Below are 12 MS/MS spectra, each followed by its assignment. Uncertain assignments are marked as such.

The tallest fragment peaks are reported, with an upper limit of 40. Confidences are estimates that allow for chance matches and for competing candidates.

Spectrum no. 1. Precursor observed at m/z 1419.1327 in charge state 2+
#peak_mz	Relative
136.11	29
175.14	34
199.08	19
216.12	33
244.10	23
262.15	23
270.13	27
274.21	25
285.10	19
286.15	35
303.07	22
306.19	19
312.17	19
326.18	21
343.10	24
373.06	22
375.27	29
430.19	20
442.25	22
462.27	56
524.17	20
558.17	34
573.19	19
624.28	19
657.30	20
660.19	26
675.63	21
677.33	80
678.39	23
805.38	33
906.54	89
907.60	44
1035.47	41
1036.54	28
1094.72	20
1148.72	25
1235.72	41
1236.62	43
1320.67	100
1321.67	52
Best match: not identified
Observed mass: 2836.251 Da

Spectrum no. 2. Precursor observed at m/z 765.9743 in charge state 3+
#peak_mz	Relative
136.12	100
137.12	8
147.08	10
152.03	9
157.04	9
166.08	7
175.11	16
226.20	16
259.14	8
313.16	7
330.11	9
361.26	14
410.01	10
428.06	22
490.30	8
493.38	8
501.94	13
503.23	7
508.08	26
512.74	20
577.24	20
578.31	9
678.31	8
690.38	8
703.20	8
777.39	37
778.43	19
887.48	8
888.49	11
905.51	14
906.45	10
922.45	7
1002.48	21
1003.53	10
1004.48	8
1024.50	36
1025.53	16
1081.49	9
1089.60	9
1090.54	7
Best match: unknown
Observed mass: 2294.901 Da

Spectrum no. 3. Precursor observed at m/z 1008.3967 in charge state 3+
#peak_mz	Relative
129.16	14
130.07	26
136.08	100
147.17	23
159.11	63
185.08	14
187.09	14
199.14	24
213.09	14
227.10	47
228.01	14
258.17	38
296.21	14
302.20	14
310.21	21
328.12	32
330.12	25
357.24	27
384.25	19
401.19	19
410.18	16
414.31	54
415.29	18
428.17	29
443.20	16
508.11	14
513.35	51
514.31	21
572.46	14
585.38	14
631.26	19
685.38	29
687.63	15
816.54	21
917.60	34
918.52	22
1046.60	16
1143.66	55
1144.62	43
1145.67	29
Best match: unknown
Observed mass: 3022.168 Da

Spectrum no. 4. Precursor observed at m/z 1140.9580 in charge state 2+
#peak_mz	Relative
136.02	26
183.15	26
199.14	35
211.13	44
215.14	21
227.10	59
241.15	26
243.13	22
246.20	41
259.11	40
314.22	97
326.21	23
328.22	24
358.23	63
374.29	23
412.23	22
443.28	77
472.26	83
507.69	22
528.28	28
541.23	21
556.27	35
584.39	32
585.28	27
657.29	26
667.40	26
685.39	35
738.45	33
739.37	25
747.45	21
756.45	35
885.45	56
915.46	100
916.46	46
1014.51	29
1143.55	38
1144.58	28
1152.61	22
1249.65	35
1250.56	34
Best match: none found
Observed mass: 2279.901 Da

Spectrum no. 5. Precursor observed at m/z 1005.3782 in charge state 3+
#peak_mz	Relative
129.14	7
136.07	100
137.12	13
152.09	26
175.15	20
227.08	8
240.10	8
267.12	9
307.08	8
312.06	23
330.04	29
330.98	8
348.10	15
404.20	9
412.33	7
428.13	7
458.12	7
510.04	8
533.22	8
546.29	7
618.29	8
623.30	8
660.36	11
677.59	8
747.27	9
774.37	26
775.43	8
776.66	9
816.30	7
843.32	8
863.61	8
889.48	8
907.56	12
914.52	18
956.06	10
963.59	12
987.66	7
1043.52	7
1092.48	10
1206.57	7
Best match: none found
Observed mass: 3013.113 Da

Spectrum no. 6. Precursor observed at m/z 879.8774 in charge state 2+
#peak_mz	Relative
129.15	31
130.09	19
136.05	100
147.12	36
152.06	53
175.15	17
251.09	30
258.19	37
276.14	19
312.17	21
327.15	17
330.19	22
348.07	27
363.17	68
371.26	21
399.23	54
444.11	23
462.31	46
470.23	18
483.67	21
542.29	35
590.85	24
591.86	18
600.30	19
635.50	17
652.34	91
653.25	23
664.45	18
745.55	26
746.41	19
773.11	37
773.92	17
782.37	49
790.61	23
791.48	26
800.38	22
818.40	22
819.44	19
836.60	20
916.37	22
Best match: none found
Observed mass: 1757.740 Da

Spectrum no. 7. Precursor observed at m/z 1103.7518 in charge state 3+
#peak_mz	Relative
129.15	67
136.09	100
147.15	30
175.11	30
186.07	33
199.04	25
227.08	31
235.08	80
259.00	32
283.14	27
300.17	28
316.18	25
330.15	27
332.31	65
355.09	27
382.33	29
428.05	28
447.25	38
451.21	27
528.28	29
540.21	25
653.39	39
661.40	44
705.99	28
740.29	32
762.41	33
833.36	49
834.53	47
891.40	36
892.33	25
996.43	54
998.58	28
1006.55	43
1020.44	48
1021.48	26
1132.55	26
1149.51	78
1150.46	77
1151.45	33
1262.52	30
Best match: none found
Observed mass: 3308.234 Da

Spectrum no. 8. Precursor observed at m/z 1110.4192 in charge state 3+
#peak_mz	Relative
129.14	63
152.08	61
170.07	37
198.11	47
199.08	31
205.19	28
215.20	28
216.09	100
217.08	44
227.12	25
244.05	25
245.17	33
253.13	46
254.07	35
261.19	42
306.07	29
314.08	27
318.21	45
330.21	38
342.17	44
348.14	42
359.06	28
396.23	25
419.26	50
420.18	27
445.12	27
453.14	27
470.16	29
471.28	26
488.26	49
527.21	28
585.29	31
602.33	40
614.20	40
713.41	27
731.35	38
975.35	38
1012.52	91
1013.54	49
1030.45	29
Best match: no peptide assigned
Observed mass: 3328.236 Da

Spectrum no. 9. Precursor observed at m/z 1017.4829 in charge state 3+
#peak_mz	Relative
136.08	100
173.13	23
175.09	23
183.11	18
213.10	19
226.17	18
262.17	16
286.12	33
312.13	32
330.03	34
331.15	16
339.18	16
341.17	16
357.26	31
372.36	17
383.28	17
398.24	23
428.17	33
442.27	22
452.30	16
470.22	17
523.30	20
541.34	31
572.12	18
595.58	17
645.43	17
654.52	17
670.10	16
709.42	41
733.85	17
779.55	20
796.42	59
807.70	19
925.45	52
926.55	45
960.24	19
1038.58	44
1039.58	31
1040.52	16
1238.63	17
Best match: unknown
Observed mass: 3049.427 Da

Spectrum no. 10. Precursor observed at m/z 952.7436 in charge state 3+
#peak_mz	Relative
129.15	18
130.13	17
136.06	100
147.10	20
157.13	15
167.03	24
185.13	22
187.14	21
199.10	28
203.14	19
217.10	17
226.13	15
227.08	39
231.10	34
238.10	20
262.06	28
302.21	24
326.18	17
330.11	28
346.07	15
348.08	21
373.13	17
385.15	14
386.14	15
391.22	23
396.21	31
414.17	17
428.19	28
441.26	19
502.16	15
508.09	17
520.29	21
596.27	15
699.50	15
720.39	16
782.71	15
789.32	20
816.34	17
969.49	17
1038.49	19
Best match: unassigned
Observed mass: 2855.209 Da

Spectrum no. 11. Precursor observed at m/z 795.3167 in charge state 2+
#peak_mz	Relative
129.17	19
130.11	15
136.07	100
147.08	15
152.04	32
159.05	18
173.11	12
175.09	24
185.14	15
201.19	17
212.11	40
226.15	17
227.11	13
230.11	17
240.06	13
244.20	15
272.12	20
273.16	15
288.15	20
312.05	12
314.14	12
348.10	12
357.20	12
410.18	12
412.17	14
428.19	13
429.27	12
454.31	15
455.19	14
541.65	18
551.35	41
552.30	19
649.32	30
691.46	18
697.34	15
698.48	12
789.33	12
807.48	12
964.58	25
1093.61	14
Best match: ASAAEGSEAS[+79.9663]PPS[+79.9663]LR - 0.50; or ASAAEGS[+79.9663]EASPPS[+79.9663]LR - 0.45
Observed mass: 1588.619 Da
Ions assigned for the first candidate: 175.09 y1, 288.15 y2, 455.19 y3, 649.32 y5, 159.05 b2, 230.11 b3, 357.20 y3-H3PO4, 454.31 y4-H3PO4, 551.35 y5-H3PO4, 789.33 y7-H3PO4, 212.11 b3-H2O, 412.17 b5-H2O

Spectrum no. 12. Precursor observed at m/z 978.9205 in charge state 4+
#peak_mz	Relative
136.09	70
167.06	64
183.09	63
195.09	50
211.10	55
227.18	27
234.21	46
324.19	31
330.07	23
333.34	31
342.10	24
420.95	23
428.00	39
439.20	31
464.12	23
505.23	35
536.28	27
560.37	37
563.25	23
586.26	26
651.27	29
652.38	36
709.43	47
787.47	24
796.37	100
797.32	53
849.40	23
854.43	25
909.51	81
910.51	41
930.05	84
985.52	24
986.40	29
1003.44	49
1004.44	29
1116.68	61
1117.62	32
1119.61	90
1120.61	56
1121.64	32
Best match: none found
Observed mass: 3911.653 Da

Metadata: Biological source: Mus musculus. Measurements were performed with Orbitrap Fusion Lumos as the instrument. Fragment m/z values are accurate only to about 0.5.